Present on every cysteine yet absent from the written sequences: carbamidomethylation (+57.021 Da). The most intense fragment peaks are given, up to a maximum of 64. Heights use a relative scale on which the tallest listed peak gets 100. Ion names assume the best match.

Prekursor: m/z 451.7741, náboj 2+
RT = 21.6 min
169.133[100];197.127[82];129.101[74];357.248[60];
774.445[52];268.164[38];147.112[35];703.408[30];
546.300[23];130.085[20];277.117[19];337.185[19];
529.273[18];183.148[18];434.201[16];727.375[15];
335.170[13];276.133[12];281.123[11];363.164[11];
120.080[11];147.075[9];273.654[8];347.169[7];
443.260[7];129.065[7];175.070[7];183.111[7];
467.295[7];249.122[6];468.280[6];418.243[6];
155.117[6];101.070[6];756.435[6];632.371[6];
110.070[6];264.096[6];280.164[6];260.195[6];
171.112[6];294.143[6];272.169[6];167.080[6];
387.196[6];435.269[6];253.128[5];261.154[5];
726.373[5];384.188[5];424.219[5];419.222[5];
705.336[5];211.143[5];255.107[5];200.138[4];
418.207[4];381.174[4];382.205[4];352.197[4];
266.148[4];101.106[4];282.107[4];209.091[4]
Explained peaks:
y1 +K: 147.112
y2 +I: 260.195
y3 +P: 357.248
y5 +FQ: 632.371
y6 +A: 703.408
y7 +A: 774.445
b2 +KA: 200.138
b4 +AF: 418.243
b5 +Q: 546.300
b5++: 273.654
b7 +PI: 756.435
y1-H2O: 129.101
y1-NH3: 130.085
y4-H2O: 467.295
y4-NH3: 468.280
b2-NH3: 183.111
b5-NH3: 529.273
a1: 101.106
precursor-NH3++: 443.260
AFQ internal: 347.169
AAFQ internal: 418.207
imm. Q: 101.070
imm. F: 120.080
Match: KAAFQPIK (99%)
Explained intensity: 44%; Bond coverage: 7 of 7; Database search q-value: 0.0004; Protein match: Dihydroxy-acid dehydratase (ilvD, A5FEX8); Organism: Flavobacterium johnsoniae; Measured neutral mass: 901.534 Da; Stretches of unproven order: none

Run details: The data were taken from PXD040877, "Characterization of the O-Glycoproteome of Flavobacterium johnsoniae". Source organism: Flavobacterium johnsoniae UW101. Experimental condition: strain: UW101; material: soluble fraction; extract: SDS-PAGE gel bands, trypsin digest. Cleavage enzyme: trypsin. MS used: Orbitrap Fusion Lumos.